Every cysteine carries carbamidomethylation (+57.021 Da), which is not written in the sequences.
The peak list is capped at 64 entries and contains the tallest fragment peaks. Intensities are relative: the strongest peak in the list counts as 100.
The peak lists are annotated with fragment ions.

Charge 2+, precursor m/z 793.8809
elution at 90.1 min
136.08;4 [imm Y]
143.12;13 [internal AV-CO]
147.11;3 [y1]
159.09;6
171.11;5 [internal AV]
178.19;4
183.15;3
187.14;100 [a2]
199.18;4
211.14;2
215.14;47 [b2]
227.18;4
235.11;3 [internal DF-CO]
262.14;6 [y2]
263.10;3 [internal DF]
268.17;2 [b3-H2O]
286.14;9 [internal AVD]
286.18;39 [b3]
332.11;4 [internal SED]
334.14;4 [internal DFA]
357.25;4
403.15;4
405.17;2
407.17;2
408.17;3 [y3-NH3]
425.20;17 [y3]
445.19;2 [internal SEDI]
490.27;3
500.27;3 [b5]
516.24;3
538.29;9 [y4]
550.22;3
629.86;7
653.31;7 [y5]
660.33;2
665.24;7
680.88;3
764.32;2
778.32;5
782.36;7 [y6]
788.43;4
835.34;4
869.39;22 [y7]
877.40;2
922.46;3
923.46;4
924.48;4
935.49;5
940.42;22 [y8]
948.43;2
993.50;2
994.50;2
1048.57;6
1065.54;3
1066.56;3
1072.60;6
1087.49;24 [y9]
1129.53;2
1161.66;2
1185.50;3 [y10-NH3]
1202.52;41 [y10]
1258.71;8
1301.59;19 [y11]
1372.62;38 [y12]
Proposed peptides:
  TIAVDFASEDIYDK	99%
Elemental formula: C71H107N15O26; Explained intensity: 77%; Bonds covered: 12 of 13; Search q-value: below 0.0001; Protein: Very-long-chain 3-oxoacyl-CoA reductase (HSD17B12, Q53GQ0); Residues: 104-117; Taxon: Homo sapiens; Residues whose order the peaks leave open: T1-I2

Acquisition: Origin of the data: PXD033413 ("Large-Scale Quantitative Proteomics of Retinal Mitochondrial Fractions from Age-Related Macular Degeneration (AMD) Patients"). Taxon: Homo sapiens. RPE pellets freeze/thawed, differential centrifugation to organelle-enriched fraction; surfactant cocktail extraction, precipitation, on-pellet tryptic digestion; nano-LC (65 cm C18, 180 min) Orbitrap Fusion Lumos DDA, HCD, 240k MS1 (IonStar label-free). Experimental condition: material: retinal pigment epithelium, organelle-enriched fraction; clinical group: early AMD (Minnesota Grading System stage 2). The digesting enzyme was trypsin. Source instrument: Orbitrap Fusion Lumos.